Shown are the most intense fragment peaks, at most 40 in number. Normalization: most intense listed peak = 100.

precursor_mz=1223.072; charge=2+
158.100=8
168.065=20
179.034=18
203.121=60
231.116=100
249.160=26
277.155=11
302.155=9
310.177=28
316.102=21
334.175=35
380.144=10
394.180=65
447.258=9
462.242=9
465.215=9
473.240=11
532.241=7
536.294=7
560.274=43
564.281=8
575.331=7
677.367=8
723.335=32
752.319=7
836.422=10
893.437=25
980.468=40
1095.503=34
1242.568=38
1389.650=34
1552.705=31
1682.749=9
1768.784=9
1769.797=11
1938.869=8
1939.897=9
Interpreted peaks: 231.116 (b2), 394.180 (b3), 203.121 (a2), 560.274 (y4), 980.468 (y8), 1242.568 (y10), 334.175 (int. YLG), 1095.503 (y9), 1389.650 (y11), 723.335 (y5), 1552.705 (b13), 310.177 (y2), 249.160 (int. YL-CO), 893.437 (b8), 1769.797 (y14 isotope), 473.240 (y3), 277.155 (int. YL), 836.422 (y6), 380.144 (int. SEY), 447.258 (int. YLGL), 1768.784 (y14), 1938.869 (y16), 677.367 (b6), 564.281 (b5), 536.294 (a5)
Rank 1: MVYLGLSEYFFDSGLYSYYK (0.99)
Modified residues: none | Molecular formula: C119H161N21O33S | Theoretical neutral mass: 2444.1286 Da | Share of listed intensity explained: 84% | Measured neutral mass: 2444.129 Da | Order not shown by the fragments: M1-V2, S7-E8, Y19-K20

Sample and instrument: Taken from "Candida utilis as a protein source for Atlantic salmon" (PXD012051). Origin (species): Salmo salar. Atlantic salmon were fed a fishmeal control diet or diets with soybean meal and/or Candida utilis yeast to study distal intestine responses and plasma proteome changes. Plasma from four fish per diet (fishmeal, soybean meal, soybean meal plus 200 g/kg C. utilis, fishmeal plus 200 g/kg C. utilis) was sampled after 30 days of feeding and analysed by label-free proteomics. The proteins had been digested by trypsin. Source instrument: Q Exactive.